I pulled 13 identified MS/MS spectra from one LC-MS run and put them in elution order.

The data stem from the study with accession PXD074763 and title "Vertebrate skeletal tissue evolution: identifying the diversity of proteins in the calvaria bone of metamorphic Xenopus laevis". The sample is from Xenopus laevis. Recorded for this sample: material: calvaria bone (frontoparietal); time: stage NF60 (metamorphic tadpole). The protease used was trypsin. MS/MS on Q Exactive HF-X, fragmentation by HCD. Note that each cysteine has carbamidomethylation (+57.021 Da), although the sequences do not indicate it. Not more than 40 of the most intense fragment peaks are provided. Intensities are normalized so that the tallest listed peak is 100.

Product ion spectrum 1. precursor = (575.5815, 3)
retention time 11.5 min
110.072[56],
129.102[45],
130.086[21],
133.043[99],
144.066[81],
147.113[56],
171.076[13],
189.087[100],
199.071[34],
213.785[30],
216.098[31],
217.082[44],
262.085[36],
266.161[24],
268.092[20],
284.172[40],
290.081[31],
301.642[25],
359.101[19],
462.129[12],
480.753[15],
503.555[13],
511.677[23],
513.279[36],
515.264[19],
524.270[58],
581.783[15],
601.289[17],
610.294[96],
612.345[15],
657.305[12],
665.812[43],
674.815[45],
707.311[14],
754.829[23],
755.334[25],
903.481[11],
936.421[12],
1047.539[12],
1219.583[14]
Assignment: DTCEGDSGGPHVTQHK
Probability correct: 99%
Error: +0.4 ppm
Bond coverage: 11 of 15
Peak labels: Imm-H at 110.072; y(1)-H2O at 129.102; y(1)-NH3 at 130.086; Imm-C(cam) at 133.043; y(1) at 147.113; a(2) at 189.087; b(2)-H2O at 199.071; b(2) at 217.082; int TC at 262.085; y(2)-H2O at 266.161; y(2) at 284.172; int CE at 290.081; b(3)-H2O at 359.101; int CEGD at 462.129; y(9)(2+) at 480.753; y(14)(3+) at 503.555; y(4) at 513.279; y(10)-H2O(2+) at 515.264; y(10)(2+) at 524.270; y(11)(2+) at 581.783; y(12)-H2O(2+) at 601.289; y(12)(2+) at 610.294; y(5) at 612.345; y(13)-H2O(2+) at 665.812; y(13)(2+) at 674.815; y(14)(2+) at 754.829; y(14)(2+) M+1 at 755.334; y(8) at 903.481; y(10) at 1047.539; y(12) at 1219.583

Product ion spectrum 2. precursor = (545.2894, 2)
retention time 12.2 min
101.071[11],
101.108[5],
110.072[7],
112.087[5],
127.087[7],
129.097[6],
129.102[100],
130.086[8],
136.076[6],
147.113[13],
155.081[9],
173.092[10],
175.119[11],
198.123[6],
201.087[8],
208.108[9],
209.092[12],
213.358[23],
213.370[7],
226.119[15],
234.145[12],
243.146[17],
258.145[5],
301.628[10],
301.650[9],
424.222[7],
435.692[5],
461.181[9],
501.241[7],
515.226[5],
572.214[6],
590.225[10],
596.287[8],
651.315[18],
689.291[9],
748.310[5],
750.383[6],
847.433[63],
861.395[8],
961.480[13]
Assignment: KNPVCGTVSK
Probability correct: 99%
Error: -0.5 ppm
Bond coverage: 6 of 9
Peak labels: a(1) at 101.108; y(1)-H2O at 129.102; y(1)-NH3 at 130.086; y(1) at 147.113; b(2)-NH3 at 226.119; y(2) at 234.145; b(2) at 243.146; int GTV at 258.145; y(8)(2+) at 424.222; int PVCGT at 515.226; y(6) at 651.315; y(7) at 750.383; y(8) at 847.433; y(9) at 961.480

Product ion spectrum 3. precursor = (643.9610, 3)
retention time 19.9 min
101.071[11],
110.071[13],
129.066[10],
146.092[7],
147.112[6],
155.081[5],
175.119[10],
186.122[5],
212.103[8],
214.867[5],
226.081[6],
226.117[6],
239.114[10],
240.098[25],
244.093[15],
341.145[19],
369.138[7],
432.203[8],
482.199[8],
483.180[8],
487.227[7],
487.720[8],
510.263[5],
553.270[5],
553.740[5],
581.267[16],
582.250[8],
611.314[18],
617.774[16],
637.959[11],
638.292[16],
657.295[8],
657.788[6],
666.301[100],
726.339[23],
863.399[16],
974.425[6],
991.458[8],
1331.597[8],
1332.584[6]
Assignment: QQENVPGADQHDTFTSR
Probability correct: 99%
Error: -0.1 ppm
Bond coverage: 9 of 16
Peak labels: a(1) at 101.071; Imm-H at 110.071; int GA at 129.066; int PG at 155.081; y(1) at 175.119; int EN-H2O at 226.081; int PGA at 226.117; b(2)-H2O at 239.114; b(2)-NH3 at 240.098; int EN at 244.093; int PGAD at 341.145; b(3)-NH3 at 369.138; y(7)(2+) at 432.203; b(4)-H2O at 482.199; b(4)-NH3 at 483.180; y(8)-H2O(2+) at 487.227; y(8)-NH3(2+) at 487.720; y(4) at 510.263; y(9)(2+) at 553.740; b(5)-H2O at 581.267; b(5)-NH3 at 582.250; y(5) at 611.314; y(11)(2+) at 617.774; prec-H2O(3+) at 637.959; prec-H2O(3+) M+1 at 638.292; y(12)-H2O(2+) at 657.295; y(12)-NH3(2+) at 657.788; y(12)(2+) at 666.301; y(6) at 726.339; y(7) at 863.399; y(8)-NH3 at 974.425; y(8) at 991.458; y(12) at 1331.597

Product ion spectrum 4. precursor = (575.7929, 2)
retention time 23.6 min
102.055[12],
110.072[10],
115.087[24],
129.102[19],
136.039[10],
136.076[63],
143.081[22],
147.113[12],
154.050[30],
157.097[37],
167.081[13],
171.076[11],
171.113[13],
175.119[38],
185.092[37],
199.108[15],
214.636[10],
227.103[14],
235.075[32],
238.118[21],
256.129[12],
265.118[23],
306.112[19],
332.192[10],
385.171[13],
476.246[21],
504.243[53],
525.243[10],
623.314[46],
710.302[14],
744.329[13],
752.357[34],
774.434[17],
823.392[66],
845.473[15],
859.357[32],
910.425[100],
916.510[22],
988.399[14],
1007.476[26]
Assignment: SM[Oxidation]AASILENAK
Probability correct: 90%
Error: +1.1 ppm
Bond coverage: 5 of 10
Peak labels: Imm-E at 102.055; y(1)-H2O at 129.102; y(1) at 147.113; b(2)-CH4SO at 171.076; b(2) at 235.075; b(3) at 306.112; y(3) at 332.192; y(7) at 774.434; y(8) at 845.473; y(9) at 916.510

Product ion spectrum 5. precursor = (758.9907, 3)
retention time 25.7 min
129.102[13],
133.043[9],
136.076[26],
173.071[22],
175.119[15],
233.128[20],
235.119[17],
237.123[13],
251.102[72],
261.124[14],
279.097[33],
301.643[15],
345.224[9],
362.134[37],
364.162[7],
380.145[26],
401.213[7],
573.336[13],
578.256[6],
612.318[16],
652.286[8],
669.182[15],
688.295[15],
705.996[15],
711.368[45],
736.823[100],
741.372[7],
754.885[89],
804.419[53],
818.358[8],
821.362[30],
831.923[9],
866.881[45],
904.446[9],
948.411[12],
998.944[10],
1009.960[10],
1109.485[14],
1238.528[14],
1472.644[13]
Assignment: DYTYPYPHECKPYCPER
Probability correct: 99%
Error: -0.3 ppm
Bond coverage: 11 of 16
Peak labels: Imm-C(cam) at 133.043; Imm-Y at 136.076; y(1) at 175.119; int YP-CO at 233.128; int PH at 235.119; a(2) at 251.102; int YP at 261.124; b(2) at 279.097; b(3)-H2O at 362.134; int PHE at 364.162; b(3) at 380.145; y(3) at 401.213; int PHECK at 652.286; y(10)(2+) at 688.295; y(11)(2+) at 736.823; y(12)(2+) at 818.358; y(6) at 821.362; y(13)(2+) at 866.881; y(14)(2+) at 948.411; y(15)(2+) at 998.944; y(8) at 1109.485; y(9) at 1238.528; y(11) at 1472.644

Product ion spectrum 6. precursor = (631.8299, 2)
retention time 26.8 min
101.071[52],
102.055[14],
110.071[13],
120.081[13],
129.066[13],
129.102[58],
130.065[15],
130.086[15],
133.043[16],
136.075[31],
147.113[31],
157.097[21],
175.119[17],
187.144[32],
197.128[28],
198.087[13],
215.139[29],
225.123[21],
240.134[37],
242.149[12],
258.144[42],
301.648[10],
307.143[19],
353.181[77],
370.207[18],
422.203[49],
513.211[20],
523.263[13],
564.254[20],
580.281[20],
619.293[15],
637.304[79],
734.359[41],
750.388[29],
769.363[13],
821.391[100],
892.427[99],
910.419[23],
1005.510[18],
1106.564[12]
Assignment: GVTLASGLCTQR
Probability correct: 99%
Error: +0.3 ppm
Bond coverage: 7 of 11
Peak labels: Imm-Q at 101.071; a(2) at 129.102; Imm-C(cam) at 133.043; b(2) at 157.097; y(1) at 175.119; b(3)-H2O at 240.134; b(3) at 258.144; y(4) at 564.254; y(6) at 734.359; y(7) at 821.391; y(8) at 892.427; y(9) at 1005.510; y(10) at 1106.564

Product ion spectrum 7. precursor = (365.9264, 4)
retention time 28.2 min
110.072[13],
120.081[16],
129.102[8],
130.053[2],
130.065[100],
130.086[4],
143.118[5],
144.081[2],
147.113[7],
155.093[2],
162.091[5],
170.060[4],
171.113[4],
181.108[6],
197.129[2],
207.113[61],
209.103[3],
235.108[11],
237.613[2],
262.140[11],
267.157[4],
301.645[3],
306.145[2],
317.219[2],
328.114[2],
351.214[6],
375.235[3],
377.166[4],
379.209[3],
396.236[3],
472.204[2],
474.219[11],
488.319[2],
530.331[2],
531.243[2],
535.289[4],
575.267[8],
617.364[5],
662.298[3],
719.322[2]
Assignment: SFAVAHWSTPDDK
Probability correct: 99%
Error: +2.3 ppm
Bond coverage: 8 of 12
Peak labels: Imm-H at 110.072; Imm-F at 120.081; y(1)-H2O at 129.102; y(1)-NH3 at 130.086; int AV-CO at 143.118; y(1) at 147.113; int AV at 171.113; int AH-CO at 181.108; a(2) at 207.113; int AH at 209.103; b(2) at 235.108; y(4)(2+) at 237.613; y(2) at 262.140; b(3) at 306.145; int PDD at 328.114; y(3) at 377.166; int AVAH at 379.209; y(4) at 474.219; y(5) at 575.267; y(6) at 662.298

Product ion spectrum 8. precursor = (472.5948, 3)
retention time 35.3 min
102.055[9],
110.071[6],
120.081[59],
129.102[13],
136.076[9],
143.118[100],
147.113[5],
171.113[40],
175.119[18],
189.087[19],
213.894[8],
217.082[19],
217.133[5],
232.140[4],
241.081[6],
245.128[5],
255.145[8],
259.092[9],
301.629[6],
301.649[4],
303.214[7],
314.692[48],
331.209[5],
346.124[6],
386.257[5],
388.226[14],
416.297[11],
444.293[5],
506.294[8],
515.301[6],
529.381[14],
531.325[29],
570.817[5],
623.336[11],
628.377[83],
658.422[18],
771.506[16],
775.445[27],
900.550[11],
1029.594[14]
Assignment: GLSEEELEILKR
Probability correct: 99%
Error: -3.0 ppm
Bond coverage: 9 of 11
Peak labels: Imm-E at 102.055; a(2) at 143.118; b(2) at 171.113; y(1) at 175.119; int SE-CO at 189.087; int SE at 217.082; int EE-H2O at 241.081; int EE at 259.092; y(2) at 303.214; int SEE at 346.124; y(6)(2+) at 386.257; y(3) at 416.297; y(8)-H2O(2+) at 506.294; y(8)(2+) at 515.301; y(4) at 529.381; y(9)-H2O(2+) at 570.817; y(10)(2+) at 623.336; y(5) at 658.422; y(6) at 771.506; y(7) at 900.550; y(8) at 1029.594

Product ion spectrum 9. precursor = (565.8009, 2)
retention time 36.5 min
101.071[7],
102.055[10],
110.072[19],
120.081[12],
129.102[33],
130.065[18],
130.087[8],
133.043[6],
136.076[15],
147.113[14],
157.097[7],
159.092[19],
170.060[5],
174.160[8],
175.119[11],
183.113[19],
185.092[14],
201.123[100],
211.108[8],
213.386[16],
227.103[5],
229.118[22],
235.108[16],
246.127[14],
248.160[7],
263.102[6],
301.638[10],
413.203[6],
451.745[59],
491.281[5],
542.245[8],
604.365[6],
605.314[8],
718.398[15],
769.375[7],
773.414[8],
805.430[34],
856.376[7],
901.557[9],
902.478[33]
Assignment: EVPSLDELTK
Probability correct: 99%
Error: +0.5 ppm
Bond coverage: 6 of 9
Peak labels: a(1) at 102.055; y(1)-H2O at 129.102; y(1)-NH3 at 130.087; y(1) at 147.113; int PS-CO at 157.097; int PS at 185.092; a(2) at 201.123; b(2)-H2O at 211.108; b(2) at 229.118; y(2) at 248.160; b(4) at 413.203; y(8)(2+) at 451.745; int PSLDE at 542.245; y(5) at 605.314; y(6) at 718.398; y(7) at 805.430; y(8) at 902.478

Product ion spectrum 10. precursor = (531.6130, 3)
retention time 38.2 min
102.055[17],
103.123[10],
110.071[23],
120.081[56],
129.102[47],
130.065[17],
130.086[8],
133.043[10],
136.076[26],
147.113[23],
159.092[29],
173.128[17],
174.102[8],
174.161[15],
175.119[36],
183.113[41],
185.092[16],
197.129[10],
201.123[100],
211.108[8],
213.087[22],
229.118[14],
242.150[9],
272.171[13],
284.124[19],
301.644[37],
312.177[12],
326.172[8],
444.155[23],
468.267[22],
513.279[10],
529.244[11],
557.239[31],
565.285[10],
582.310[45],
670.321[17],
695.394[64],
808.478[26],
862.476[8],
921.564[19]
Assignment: EVPDACLILNGVHR
Probability correct: 99%
Error: +1.9 ppm
Bond coverage: 9 of 13
Peak labels: a(1) at 102.055; Imm-H at 110.071; Imm-C(cam) at 133.043; y(1) at 175.119; int PD-CO at 185.092; int VP at 197.129; a(2) at 201.123; b(2)-H2O at 211.108; int PD at 213.087; b(2) at 229.118; int PDA at 284.124; y(2) at 312.177; b(3) at 326.172; int PDAC at 444.155; y(4) at 468.267; int PDACL at 557.239; y(5)-NH3 at 565.285; y(5) at 582.310; int PDACLI at 670.321; y(6) at 695.394; y(7) at 808.478; y(8) at 921.564

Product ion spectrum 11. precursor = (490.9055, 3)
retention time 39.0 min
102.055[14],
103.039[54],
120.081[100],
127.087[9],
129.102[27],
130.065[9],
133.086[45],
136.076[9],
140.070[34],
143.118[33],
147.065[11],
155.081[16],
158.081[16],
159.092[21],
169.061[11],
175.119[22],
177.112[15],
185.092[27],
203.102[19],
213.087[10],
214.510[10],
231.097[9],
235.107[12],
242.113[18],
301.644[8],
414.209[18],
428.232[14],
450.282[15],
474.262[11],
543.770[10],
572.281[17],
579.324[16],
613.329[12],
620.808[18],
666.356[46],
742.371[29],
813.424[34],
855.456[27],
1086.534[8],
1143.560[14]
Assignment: ETPGSWFSEFKR
Probability correct: 99%
Error: +0.5 ppm
Bond coverage: 8 of 11
Peak labels: a(1) at 102.055; Imm-F at 120.081; int PG-CO at 127.087; int PG at 155.081; Imm-W at 159.092; y(1) at 175.119; a(2) at 203.102; b(2)-H2O at 213.087; b(2) at 231.097; int FS at 235.107; int PGS at 242.113; y(10)(3+) at 414.209; y(3) at 450.282; y(8)(2+) at 543.770; y(9)(2+) at 572.281; y(4) at 579.324; y(10)(2+) at 620.808; y(5) at 666.356; y(6) at 813.424; y(8) at 1086.534; y(9) at 1143.560

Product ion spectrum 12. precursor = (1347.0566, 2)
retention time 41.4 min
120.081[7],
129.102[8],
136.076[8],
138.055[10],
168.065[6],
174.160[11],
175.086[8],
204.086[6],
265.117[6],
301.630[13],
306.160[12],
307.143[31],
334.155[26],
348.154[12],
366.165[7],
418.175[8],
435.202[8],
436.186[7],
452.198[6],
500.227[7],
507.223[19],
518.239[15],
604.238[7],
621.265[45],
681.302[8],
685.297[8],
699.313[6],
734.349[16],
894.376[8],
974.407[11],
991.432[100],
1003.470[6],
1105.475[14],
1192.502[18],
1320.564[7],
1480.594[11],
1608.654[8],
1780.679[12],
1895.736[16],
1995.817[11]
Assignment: FWTTYVDGDQCQSNPCINAECK
Probability correct: 99%
Error: -0.2 ppm
Bond coverage: 16 of 21
Peak labels: Imm-F at 120.081; y(1)-H2O at 129.102; Imm-Y at 136.076; int TY at 265.117; a(2) at 306.160; y(2) at 307.143; b(2) at 334.155; int TTY-H2O at 348.154; int TTY at 366.165; y(3)-H2O at 418.175; b(3) at 435.202; y(3) at 436.186; y(4) at 507.223; b(4)-H2O at 518.239; y(5)-NH3 at 604.238; y(5) at 621.265; b(5)-H2O at 681.302; int PCINAE at 685.297; b(5) at 699.313; y(6) at 734.349; y(7) at 894.376; y(8)-NH3 at 974.407; y(8) at 991.432; y(9) at 1105.475; y(10) at 1192.502; y(11) at 1320.564; y(12) at 1480.594; y(13) at 1608.654; y(16) at 1895.736

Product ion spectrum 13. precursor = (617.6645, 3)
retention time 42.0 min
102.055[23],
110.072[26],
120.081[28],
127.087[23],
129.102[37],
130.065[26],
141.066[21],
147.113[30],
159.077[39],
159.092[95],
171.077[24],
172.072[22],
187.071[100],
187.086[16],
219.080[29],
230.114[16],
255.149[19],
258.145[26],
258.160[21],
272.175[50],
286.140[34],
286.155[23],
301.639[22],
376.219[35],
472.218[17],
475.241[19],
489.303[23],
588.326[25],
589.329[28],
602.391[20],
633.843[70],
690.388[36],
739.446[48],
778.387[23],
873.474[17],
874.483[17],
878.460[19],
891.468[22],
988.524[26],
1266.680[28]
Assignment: GEVWLGNENIHLLTQK
Probability correct: 99%
Error: +1.6 ppm
Bond coverage: 9 of 15
Peak labels: Imm-E at 102.055; Imm-H at 110.072; y(1)-H2O at 129.102; y(1) at 147.113; a(2) at 159.077; Imm-W at 159.092; int GN at 172.072; b(2) at 187.071; int TQ at 230.114; a(3) at 258.145; int VW-CO at 258.160; b(3) at 286.140; int VW at 286.155; y(3) at 376.219; b(4) at 472.218; y(4) at 489.303; y(5) at 602.391; y(11)(2+) at 633.843; y(12)(2+) at 690.388; y(6) at 739.446; y(11) at 1266.680